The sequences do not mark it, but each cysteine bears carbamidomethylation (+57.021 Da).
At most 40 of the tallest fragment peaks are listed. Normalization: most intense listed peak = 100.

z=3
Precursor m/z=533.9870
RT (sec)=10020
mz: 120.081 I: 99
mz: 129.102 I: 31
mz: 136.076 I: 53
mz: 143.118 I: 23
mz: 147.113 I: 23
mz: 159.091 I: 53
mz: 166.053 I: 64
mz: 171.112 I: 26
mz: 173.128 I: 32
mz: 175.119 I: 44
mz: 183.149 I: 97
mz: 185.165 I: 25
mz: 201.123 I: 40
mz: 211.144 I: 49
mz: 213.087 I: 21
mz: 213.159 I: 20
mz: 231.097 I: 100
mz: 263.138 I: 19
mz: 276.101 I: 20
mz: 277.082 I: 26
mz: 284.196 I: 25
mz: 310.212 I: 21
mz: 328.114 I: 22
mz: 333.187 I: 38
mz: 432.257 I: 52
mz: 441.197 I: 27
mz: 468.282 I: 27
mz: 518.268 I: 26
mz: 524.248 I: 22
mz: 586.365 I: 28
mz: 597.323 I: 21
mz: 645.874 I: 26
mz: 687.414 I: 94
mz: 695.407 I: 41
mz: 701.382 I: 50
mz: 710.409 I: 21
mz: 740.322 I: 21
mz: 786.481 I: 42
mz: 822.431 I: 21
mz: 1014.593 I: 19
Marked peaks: 147.11 (y1 +K), 687.41 (y6), 786.48 (y7 +V), 645.87 (y11 2+), 695.41 (y12 2+ +V), 211.14 (b2 +PI), 310.21 (b3 +V), 586.37 (b5 +YL), 701.38 (b6 +D), 1014.59 (b9 +LVT), 129.10 (y1-H2O), 183.15 (a2), 136.08 (Imm-Y)
Best candidate: PIVYLDLVTSRPVK (prob. 99%)
Chemical formula: C75H126N18O20 | Theoretical neutral mass: 1598.9396 Da | Mass error: -0.3 ppm | Bonds covered: 8 of 13 | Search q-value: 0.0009 | Precursor neutral mass: 1598.939 Da

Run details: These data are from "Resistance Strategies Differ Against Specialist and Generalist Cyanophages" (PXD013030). The sample: organism: Synechococcus; treatment: cyanophage infection. Enzyme: trypsin. Instrument: Q Exactive, HCD.